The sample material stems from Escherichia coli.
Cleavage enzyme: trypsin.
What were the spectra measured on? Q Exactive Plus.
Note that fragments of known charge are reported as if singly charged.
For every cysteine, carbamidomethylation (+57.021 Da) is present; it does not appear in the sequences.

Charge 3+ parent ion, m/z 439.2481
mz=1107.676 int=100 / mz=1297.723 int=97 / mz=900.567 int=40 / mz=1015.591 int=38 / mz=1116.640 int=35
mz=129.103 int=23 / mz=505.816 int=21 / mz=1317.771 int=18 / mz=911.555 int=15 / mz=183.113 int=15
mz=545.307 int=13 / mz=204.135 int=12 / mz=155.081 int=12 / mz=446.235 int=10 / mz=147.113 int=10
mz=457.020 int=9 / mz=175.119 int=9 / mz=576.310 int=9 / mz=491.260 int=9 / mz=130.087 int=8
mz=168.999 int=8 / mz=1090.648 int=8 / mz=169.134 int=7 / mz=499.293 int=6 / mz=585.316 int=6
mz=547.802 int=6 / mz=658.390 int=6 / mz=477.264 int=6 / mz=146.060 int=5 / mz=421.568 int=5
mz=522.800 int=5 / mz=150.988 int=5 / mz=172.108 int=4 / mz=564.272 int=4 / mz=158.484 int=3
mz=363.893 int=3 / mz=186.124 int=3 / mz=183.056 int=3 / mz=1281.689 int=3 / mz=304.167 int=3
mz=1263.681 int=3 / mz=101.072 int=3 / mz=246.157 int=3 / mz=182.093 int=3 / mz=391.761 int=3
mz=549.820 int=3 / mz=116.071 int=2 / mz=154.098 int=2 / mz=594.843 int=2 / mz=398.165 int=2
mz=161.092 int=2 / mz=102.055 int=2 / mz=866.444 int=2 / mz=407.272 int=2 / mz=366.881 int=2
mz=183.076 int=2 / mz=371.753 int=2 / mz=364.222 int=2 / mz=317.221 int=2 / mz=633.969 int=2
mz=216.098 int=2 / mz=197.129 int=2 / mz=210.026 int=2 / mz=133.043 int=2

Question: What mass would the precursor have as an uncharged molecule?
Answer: 1314.722 Da; that is (m/z − 1.00728) times 3.

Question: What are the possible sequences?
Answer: QATDSALRGVIGK
P(correct): 99%

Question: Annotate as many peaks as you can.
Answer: 101.07 a1, 129.10 y1-H2O, 130.09 y1-NH3, 147.11 y1, 172.11 a2, 182.09 b2-H2O, 183.08 b2-NH3, 186.12 y2-H2O, 204.14 y2, 317.22 y3, 371.75 y7^2+, 398.17 b4-H2O, 407.27 y8^2+, 491.26 b10-H2O^2+, 499.29 y10-H2O^2+, 547.80 b11-H2O^2+, 549.82 y11-H2O^2+, 576.31 b12-H2O^2+, 585.32 b12^2+, 900.57 y9, 1015.59 y10, 1116.64 y11

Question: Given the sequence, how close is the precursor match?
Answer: The deviation from the calculated m/z of 439.2491 is -2.3 ppm.